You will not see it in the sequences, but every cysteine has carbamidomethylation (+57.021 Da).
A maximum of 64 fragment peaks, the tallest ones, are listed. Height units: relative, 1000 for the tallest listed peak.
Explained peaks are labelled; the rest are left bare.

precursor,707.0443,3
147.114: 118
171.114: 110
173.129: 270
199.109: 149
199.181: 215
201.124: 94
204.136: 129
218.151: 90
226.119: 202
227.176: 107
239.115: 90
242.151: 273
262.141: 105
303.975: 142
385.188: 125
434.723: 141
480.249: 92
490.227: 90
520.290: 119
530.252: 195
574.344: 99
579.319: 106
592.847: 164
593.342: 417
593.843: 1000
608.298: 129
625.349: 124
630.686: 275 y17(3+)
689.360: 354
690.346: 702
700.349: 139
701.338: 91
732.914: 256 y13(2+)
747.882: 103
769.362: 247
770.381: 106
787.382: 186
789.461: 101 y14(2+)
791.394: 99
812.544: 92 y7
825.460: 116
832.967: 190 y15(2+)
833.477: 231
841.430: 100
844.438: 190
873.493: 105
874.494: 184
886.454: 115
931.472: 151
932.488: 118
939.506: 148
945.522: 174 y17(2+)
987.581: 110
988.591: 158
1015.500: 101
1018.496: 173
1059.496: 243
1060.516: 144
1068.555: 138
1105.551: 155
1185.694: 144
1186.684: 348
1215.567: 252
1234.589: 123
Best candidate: NDPQSITADDLHQLLIVAR
ID confidence: highly likely
Precursor mass error: +2.0 ppm
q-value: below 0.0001
From protein: Mini-chromosome maintenance complex-binding protein (MCMBP, A5PJM5)
Residues whose order the peaks leave open: N1-D2, P3-Q4, T7-H12, Q13-R19

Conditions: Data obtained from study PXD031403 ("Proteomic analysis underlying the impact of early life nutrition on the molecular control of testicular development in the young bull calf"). Sample organism: Bos taurus. Protease used: trypsin. Instrument used: Q Exactive. Fragmentation used: HCD.